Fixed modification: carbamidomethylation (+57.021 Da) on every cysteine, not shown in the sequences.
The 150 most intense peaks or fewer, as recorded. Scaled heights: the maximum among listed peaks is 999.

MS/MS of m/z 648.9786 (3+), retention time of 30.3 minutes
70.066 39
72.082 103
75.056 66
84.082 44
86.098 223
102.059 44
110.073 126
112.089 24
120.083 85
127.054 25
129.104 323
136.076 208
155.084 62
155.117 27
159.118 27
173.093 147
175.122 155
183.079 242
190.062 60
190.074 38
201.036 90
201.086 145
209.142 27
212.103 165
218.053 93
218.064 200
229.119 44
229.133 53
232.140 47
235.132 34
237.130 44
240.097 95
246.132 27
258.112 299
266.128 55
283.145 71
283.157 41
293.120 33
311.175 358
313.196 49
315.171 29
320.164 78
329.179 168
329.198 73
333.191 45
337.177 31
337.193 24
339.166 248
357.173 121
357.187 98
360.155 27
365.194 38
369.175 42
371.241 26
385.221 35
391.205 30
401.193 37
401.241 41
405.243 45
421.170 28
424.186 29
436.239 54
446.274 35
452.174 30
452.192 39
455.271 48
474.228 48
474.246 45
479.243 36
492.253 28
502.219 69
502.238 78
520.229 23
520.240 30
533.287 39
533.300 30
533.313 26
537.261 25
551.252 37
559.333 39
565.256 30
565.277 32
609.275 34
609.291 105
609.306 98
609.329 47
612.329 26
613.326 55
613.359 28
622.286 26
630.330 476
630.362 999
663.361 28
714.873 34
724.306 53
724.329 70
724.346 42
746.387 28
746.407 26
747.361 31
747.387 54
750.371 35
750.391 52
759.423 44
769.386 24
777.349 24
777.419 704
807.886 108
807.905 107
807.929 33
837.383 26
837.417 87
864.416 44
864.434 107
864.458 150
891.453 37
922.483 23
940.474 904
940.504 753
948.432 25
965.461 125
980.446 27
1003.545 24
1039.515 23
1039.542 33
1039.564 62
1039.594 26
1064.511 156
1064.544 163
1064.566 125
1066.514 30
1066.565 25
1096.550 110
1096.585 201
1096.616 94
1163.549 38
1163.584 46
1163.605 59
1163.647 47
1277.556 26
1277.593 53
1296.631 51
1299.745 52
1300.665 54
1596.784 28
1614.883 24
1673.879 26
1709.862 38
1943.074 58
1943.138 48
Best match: GCLDAGAHVVQLDFTEGR (0.90)
Elemental formula: C82H129N25O28S | Calculated monoisotopic mass: 1943.9160 Da | Precursor error: -1.0 ppm | Bonds covered: 13 of 17 | Neutral mass: 1943.914 Da | Order taken from the database: G1-C2, G6-A7, F14-E16
Explained peaks: 72.082 Imm-V, 86.098 Imm-L/I, 110.073 Imm-H, 112.089 Imm-R-NH3, 120.083 Imm-F, 175.122 y1, 190.062 a2, 218.064 b2, 232.140 y2, 474.228 y8-H2O(2+), 609.306 y5, 714.873 y13(2+), 724.329 y6, 750.391 y14(2+), 807.905 y15(2+), 837.417 y7, 864.434 y16(2+), 948.432 y8-NH3, 965.461 y8, 1064.544 y9, 1163.605 y10, 1300.665 y11, 1596.784 y15-H2O, 1709.862 y16-H2O
Another precursor seems to contribute: EAGVYFPSLSAR/2 at m/z 648.83, with 201.086 b2, 258.112 b3, 333.191 y3, 446.274 y4, 520.240 b5, 630.362 y6, 1039.564 y9, 1096.585 y10

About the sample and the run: Organism(s): Streptomyces globisporus. Conditions of this sample: material: mycelium; setting: rhizosphere isolate of wild medicinal plants; medium: ISP-4 broth; time: 3 days growth; extract: intracellular proteins, tryptic digest. Digest: trypsin. The mass spectrometer was TripleTOF 5600.